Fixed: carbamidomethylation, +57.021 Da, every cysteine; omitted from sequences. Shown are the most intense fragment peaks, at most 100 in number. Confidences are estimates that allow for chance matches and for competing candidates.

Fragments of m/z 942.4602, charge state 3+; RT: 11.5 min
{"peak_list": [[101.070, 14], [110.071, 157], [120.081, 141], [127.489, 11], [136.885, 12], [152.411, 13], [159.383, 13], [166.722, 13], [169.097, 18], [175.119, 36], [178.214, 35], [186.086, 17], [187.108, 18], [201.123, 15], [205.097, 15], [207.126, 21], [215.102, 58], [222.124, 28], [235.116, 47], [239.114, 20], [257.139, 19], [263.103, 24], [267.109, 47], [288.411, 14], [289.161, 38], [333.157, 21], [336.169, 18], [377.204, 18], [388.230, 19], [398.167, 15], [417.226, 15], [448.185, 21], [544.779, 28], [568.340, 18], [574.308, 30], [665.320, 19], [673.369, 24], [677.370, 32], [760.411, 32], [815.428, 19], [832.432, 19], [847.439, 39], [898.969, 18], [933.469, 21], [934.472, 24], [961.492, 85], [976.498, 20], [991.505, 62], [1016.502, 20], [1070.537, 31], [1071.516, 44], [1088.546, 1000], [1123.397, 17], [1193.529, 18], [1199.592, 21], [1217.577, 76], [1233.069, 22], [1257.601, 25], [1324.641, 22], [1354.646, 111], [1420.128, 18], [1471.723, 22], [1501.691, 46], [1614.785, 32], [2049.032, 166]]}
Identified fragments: {"175.119": "y1", "289.161": "y3", "388.230": "y4", "574.308": "y5", "673.369": "y6", "760.411": "y7", "847.439": "y8", "934.472": "y9", "991.505": "y10", "1088.546": "y11", "544.779": "y11++", "1217.577": "y12", "1354.646": "y13", "1501.691": "y14", "1614.785": "y15", "976.498": "y18++", "2049.032": "y19", "215.102": "b2", "1324.641": "b12", "1471.723": "b13", "1070.537": "y11-H2O", "1071.516": "y11-NH3", "1199.592": "y12-H2O", "898.969": "y17-H2O++", "1016.502": "y19-NH3++", "187.108": "a2", "186.086": "int(GQ)", "201.123": "int(TV)", "205.097": "int(FG)", "239.114": "int(HT)", "263.103": "int(DF)", "267.109": "int(HE)", "333.157": "int(FGQ)", "336.169": "int(PHT)", "448.185": "int(DFGQ)", "101.070": "immonium Q", "110.071": "immonium H", "120.081": "immonium F"}
Candidate peptides:
* VDFGQTEPHTVLFHEPGSSSVWVGGR - confident
Chemical formula: C127H185N35O39
Monoisotopic mass: 2824.3569 Da
Explained intensity: 81%
Cleavages seen: 17 of 25
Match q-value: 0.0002
Order not fixed by the main ion series: V1-D2, F3-E7, H9-V11

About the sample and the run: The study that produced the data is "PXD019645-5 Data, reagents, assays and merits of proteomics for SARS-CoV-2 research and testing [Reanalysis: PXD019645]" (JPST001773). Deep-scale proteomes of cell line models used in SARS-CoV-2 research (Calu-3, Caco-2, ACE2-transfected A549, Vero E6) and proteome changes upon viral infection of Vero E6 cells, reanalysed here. Cleavage enzyme: trypsin. The spectra were recorded on Orbitrap Fusion Lumos.